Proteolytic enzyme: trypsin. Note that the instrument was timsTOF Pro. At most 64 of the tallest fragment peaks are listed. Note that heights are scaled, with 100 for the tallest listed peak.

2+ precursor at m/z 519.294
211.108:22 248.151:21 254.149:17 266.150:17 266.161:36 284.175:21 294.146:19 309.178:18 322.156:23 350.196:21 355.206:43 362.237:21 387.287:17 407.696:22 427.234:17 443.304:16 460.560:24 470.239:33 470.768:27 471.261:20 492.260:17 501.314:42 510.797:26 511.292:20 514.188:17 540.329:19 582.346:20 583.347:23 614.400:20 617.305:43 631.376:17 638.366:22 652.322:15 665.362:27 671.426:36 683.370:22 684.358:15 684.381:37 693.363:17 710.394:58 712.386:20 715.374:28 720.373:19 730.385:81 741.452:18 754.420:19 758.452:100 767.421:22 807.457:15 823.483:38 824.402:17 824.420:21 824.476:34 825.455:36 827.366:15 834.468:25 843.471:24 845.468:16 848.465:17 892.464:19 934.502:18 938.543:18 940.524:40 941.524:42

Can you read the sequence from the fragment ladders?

The precursor's neutral mass is 1036.573 Da, given m/z 519.294 and charge 2+.

The y series is read from the C-terminus and starts from water plus a proton (19.018):
y2 284.175: +265.157 = maybe H + K; order not shown
y3 355.206: +71.031 = A
y4 470.239: +115.033 = D
y5 617.305: +147.066 = F
y6 730.385: +113.080 = L/I
y7 843.471: +113.086 = L/I
y8 940.524: +97.053 = P
Spacing between the final y ion and MH+: 97.06 = P

Starting from a proton (1.007), the b series reads from the N-terminus:
b(n) 683.370: +682.363 = residues not identified by this step
b(n) 754.420: +71.050 = A
Step from the final b ion to the whole peptide (MH+ - H2O): 265.15 = maybe H + K; order not shown

Reading, N- to C-terminus: PPLLFDA[265.157 Da] (unresolved stretches are given as masses). Any L could be I.

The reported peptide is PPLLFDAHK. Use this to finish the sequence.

265.157: HK, 265.154 by calculation
The whole peptide comes to 1036.571 Da, against 1036.573 measured.

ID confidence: 99%
Peak labels:
y_2 +HK 284.175
y_3 +A 355.206
y_4 +D 470.239
y_5 +F 617.305
y_6 +L 730.385
y_7 +L 843.471
y_8 +P 940.524
y_8(2+) 470.768
b_6 683.370
b_7 +A 754.420
y_2-18 266.161
y_6-18 712.386
y_7-18 825.455
b_6-18 665.362
y_8 13C 941.524